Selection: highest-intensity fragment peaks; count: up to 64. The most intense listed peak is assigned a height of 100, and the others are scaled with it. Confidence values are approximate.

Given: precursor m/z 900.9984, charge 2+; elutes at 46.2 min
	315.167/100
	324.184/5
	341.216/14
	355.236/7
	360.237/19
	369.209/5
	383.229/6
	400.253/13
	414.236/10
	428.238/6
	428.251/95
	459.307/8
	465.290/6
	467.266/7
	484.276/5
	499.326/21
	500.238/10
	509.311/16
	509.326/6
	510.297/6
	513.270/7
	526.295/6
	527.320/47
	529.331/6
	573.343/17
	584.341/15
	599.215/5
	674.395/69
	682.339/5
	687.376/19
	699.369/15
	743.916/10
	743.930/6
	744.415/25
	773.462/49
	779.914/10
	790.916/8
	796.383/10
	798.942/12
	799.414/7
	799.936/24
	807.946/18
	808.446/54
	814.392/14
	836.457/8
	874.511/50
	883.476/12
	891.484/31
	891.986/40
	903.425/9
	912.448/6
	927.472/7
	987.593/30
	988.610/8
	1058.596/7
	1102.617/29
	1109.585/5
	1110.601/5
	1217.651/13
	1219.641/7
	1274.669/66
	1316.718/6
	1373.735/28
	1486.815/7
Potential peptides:
  SVQLVGDDLTVTNVK[+57.0215]R, 0.75
Neutral mass: 1799.982 Da
Peak annotations: y2 +K[+57.0215]R (360.237), y3 +V (459.307), y4 +N (573.343), y5 +T (674.395), y6 +V (773.462), y7 +T (874.511), y8 +L (987.593), y9 +D (1102.617), y10 +D (1217.651), y11 +G (1274.669), y12 +V (1373.735), y12(2+) (687.376), y13 +L (1486.815), y13(2+) (743.916), y14(2+) +Q (807.946), b3 +SVQ (315.167), b4 +L (428.251), b5 +V (527.320), b6 +G (584.341), b7 +D (699.369), b8 +D (814.392), b9 +L (927.472), y14-18(2+) (798.942), b5-18 (509.311), b5-17 (510.297), b7-17 (682.339), b8-18 (796.383), b11-18 (1109.585), a4 (400.253), a5 (499.326), precursor-18(2+) (891.986), internal VTNV (414.236)

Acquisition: Taxon: Adineta vaga. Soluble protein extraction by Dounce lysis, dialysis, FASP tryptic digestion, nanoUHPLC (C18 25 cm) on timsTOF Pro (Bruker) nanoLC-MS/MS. Sample conditions: material: whole animal soluble protein extract. The digestion used trypsin. Note that the instrument was timsTOF Pro.